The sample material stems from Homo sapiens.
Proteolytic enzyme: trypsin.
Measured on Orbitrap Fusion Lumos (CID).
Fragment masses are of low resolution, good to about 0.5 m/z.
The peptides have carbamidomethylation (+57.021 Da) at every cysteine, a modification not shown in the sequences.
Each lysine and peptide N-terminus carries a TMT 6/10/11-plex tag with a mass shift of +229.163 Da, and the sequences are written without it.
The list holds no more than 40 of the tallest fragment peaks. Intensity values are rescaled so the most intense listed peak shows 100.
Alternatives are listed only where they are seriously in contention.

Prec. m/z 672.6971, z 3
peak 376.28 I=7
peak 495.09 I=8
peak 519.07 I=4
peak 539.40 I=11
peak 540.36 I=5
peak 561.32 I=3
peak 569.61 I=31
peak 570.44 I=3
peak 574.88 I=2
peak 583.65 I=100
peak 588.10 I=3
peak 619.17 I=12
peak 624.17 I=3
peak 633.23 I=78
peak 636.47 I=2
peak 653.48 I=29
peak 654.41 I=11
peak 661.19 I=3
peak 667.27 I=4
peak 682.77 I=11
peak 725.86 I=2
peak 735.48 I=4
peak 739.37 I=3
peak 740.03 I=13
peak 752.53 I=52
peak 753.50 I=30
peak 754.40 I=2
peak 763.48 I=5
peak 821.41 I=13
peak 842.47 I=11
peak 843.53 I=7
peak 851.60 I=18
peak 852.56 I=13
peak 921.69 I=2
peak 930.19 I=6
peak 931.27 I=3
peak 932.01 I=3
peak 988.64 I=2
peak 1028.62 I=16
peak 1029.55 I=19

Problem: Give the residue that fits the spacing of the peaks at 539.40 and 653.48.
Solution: The difference is 114.08, which corresponds to asparagine (N), residue mass 114.04.

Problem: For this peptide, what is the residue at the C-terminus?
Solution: K, that is, lysine.

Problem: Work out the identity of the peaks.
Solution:
376.28 → y1
539.40 → y2
653.48 → y3
752.53 → y4
851.60 → y5
988.64 → y6
495.09 → y6++
588.10 → y7++
540.36 → b2
842.47 → b5
1028.62 → b6
583.65 → b7++
633.23 → b8++
682.77 → b9++
636.47 → y3-NH3
735.48 → y4-NH3
654.41 → y3 M+1
753.50 → y4 M+1
843.53 → b5 M+1

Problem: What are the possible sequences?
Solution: FYSSQWHVVNYK (prob. 0.99)

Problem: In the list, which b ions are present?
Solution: b2, b5, b6, b7, b8 and b9.

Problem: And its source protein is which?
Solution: Dedicator of cytokinesis protein 10 (DOCK10, Q96BY6), residues 115 to 126.